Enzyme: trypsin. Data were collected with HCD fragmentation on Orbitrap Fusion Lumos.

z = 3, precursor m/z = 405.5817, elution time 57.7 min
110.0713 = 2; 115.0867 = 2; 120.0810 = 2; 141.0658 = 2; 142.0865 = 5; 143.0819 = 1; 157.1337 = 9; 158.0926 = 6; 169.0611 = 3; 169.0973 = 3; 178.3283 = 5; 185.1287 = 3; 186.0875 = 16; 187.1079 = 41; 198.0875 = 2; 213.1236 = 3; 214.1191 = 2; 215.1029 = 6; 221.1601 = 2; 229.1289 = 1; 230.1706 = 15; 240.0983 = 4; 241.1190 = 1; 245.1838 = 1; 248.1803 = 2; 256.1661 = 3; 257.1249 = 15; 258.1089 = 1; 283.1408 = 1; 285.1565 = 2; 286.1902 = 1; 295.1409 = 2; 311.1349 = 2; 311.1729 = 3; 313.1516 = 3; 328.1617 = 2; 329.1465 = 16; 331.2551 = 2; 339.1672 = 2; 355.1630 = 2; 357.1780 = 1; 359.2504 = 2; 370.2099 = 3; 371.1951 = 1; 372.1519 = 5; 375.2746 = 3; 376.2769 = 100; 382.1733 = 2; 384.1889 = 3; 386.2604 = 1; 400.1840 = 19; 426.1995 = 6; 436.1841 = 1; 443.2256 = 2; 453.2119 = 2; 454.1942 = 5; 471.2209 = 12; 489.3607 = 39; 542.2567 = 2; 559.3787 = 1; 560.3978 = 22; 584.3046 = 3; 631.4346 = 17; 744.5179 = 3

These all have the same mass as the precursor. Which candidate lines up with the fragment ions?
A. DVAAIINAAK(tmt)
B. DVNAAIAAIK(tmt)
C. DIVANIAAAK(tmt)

Chosen: B (DVNAAIAAIK(tmt)).

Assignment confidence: 0.99
Fragment ions: 115.0867 -> internal AA-CO | 143.0819 -> internal AA | 157.1337 -> internal AI-CO | 158.0926 -> internal NA-CO | 185.1287 -> internal AI | 186.0875 -> internal NA | 187.1079 -> a2 | 214.1191 -> internal VN | 215.1029 -> b2 | 230.1706 -> intact tag | 245.1838 -> y2^2+ | 256.1661 -> internal AAI | 257.1249 -> internal NAA | 285.1565 -> internal VNA | 311.1349 -> b3-H2O | 329.1465 -> b3 | 359.2504 -> y1-NH3 | 370.2099 -> internal NAAI | 376.2769 -> y1 | 382.1733 -> b4-H2O | 400.1840 -> b4 | 443.2256 -> a5 | 453.2119 -> b5-H2O | 454.1942 -> b5-NH3 | 471.2209 -> b5 | 489.3607 -> y2 | 560.3978 -> y3 | 584.3046 -> b6 | 631.4346 -> y4 | 744.5179 -> y5